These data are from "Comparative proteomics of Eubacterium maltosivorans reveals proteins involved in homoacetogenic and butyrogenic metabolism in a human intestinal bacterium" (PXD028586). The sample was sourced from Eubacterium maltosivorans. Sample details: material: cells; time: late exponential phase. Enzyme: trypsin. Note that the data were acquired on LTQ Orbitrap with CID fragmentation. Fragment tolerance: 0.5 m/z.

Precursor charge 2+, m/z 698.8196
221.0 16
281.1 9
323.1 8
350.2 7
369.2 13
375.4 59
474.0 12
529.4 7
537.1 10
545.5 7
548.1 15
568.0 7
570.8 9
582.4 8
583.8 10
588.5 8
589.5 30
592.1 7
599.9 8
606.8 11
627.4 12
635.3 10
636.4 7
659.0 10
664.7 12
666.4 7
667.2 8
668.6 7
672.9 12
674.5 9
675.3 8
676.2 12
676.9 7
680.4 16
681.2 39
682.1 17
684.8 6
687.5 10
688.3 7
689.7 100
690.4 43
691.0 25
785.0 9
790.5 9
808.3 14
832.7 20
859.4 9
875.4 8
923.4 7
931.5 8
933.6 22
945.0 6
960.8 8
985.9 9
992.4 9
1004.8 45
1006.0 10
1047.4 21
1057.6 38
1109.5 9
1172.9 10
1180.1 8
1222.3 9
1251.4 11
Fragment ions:
689.7 → prec-H2O²⁺
375.4 → y3
589.5 → y5
933.6 → y8
1047.4 → y9
832.7 → y7
221.0 → b2
548.1 → b5-NH3
808.3 → b7
676.2 → b6-NH3
1109.5 → b10
350.2 → b3
923.4 → b8
Peptide: YGENTQDDVSIR (confident)
Mods: none
Elemental formula: C57H89N17O24
Calculated monoisotopic mass: 1395.6266 Da
Mass error: -1.4 ppm
Protein: Alanine--tRNA ligase (alaS, A0A4P9C9H6)
Species: Eubacterium maltosivorans
Neutral mass: 1395.625 Da